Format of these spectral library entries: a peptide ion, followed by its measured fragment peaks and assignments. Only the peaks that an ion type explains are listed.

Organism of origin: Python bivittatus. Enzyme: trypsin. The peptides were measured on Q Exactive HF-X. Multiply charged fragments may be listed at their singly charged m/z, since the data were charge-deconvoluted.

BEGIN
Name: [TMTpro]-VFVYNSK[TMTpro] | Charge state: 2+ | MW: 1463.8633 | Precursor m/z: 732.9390
m/z;Intensity;ion
136.08;1;immonium Y
219.15;2;int(FV-CO)
247.14;2;int(FV)
305.21;24;tag ion
376.29;28;a1
404.28;66;b1
451.32;16;y1
523.36;4;a2
538.35;23;y2
551.35;46;b2
622.42;10;a3
635.37;3;y3-NH3
650.42;42;b3
652.39;28;y3
785.49;5;a4
798.43;2;y4-NH3
813.48;19;b4
815.46;39;y4
899.53;2;a5
914.53;16;y5
927.53;16;b5
986.56;2;a6
1014.56;7;b6
1044.57;2;y6-NH3
1061.59;33;y6
1464.87;100;precursor
END
Assignment confidence: 0.99